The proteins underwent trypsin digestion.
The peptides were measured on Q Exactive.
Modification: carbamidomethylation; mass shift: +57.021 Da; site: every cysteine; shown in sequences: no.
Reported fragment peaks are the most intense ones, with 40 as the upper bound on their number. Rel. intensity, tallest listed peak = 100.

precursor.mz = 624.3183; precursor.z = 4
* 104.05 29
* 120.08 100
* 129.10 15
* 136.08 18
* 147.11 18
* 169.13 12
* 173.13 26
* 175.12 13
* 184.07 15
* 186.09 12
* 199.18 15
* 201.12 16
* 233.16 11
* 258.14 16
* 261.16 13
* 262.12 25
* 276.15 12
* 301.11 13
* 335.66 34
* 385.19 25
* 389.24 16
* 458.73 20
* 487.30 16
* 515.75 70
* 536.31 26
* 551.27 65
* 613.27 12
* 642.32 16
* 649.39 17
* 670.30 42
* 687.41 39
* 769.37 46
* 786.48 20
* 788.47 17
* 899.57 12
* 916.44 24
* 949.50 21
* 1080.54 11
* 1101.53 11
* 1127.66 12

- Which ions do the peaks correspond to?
  y1+ +K 147.11
y2+ +E 276.15
y3+ +L 389.24
y4+ +F 536.31
y5+ +L 649.39
y8+ +DNA 949.50
y9+ +M 1080.54
b5+ 670.30
b5++ 335.66
b6+ +V 769.37
b6++ 385.19
b7+ +F 916.44
b7++ 458.73
b8++ +N 515.75
b9+ +A 1101.53
b9++ 551.27
y1-H2O+ 129.10
y2-H2O+ 258.14
b11-H2O++ 642.32
LS-CO internal 173.13
NA internal 186.09
LS internal 201.12
LF-CO internal 233.16
LF internal 261.16
NF internal 262.12
DNA internal 301.11
immonium M 104.05
immonium F 120.08

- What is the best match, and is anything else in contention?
  - RHNFDVFNALSLMDNALFLEK (99%)